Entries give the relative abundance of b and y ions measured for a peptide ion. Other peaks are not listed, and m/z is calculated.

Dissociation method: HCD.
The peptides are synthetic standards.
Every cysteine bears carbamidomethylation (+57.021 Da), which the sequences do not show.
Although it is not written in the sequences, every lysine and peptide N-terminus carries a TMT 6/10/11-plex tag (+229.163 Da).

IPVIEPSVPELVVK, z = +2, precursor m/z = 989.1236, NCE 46
343.254  100 <b1+>;
376.276  51 <y1+>;
440.307  14 <b2+>;
475.344  30 <y2+>;
539.375  19 <b3+>;
574.413  10 <y3+>;
652.460  7 <b4+>;
687.497  7 <y4+>;
781.502  6 <b5+>;
816.539  1 <y5+>;
913.592  14 <y6+>;
965.587  2 <b7+>;
1196.745  1 <y9+>

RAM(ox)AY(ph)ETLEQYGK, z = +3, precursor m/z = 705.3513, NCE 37
298.684  3 <y3++>;
302.676  3 <b3++>;
338.194  4 <b4++>;
376.276  24 <y1+>;
386.271  5 <b1+>;
433.297  100 <y2+>;
457.308  2 <b2+>;
459.709  5 <b5++>;
524.230  18 <b6++>;
574.754  23 <b7++>;
596.361  73 <y3+>;
604.344  2 <b3+>;
631.296  7 <b8++>;
695.817  13 <b9++>;
724.419  28 <y4+>;
759.847  5 <b10++>;
853.462  21 <y5+>;
966.546  3 <y6+>;
1047.453  2 <b6+>;
1148.501  2 <b7+>;
1261.585  1 <b8+>;
1390.628  3 <b9+>

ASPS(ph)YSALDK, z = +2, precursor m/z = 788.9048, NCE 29
301.207  37 <b1+>;
376.276  100 <y1+>;
388.239  86 <b2+>;
485.292  3 <b3+>;
491.303  15 <y2+>;
604.387  12 <y3+>;
638.805  1 <y9++>;
652.290  2 <b4+>;
675.424  11 <y4+>;
762.456  16 <y5+>;
925.519  21 <y6+>;
1189.570  4 <y8+>;
1201.534  6 <b9+>

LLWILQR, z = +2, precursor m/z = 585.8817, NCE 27
175.119  100 <y1+>;
303.178  10 <y2+>;
343.254  71 <b1+>;
416.262  10 <y3+>;
456.338  42 <b2+>;
529.346  13 <y4+>;
642.418  34 <b3+>;
715.425  29 <y5+>;
755.502  54 <b4+>;
828.509  43 <y6+>;
868.586  32 <b5+>;
996.644  28 <b6+>

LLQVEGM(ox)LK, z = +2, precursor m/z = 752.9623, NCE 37
343.254  100 <b1+>;
376.276  50 <y1+>;
456.338  64 <b2+>;
489.360  25 <y2+>;
584.397  78 <b3+>;
636.395  2 <y3+>;
683.465  38 <b4+>;
693.417  9 <y4+>;
812.508  28 <b5+>;
822.459  8 <y5+>;
869.529  14 <b6+>;
921.528  6 <y6+>;
1016.565  3 <b7+>;
1049.586  5 <y7+>;
1162.670  6 <y8+>

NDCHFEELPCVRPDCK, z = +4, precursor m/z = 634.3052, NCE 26
376.276  5 <y1+>;
378.668  45 <b4++>;
420.885  10 <y8+++>;
452.203  30 <b5++>;
459.240  35 <b2+>;
516.724  25 <b6++>;
536.306  10 <y2+>;
581.245  50 <b7++>;
619.271  15 <b3+>;
630.823  100 <y8++>;
637.787  30 <b8++>;
639.317  5 <y13+++>;
666.971  10 <b14+++>;
687.365  25 <y9++>;
692.660  50 <y14+++>;
751.886  40 <y10++>;
756.330  15 <b4+>;
816.408  60 <y11++>;
889.942  35 <y12++>

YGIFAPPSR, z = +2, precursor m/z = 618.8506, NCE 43
175.119  84 <y1+>;
262.151  5 <y2+>;
359.204  14 <y3+>;
393.234  36 <b1+>;
450.255  78 <b2+>;
456.257  73 <y4+>;
527.294  21 <y5+>;
563.339  100 <b3+>;
674.362  19 <y6+>;
710.407  91 <b4+>;
781.445  48 <b5+>;
787.446  5 <y7+>;
844.468  23 <y8+>

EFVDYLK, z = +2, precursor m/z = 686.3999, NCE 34
359.213  47 <b1+>;
376.276  45 <y1+>;
489.360  21 <y2+>;
506.281  35 <b2+>;
605.350  24 <b3+>;
652.423  80 <y3+>;
720.377  100 <b4+>;
767.450  36 <y4+>;
866.518  20 <y5+>;
883.440  27 <b5+>;
996.524  21 <b6+>;
1013.587  32 <y6+>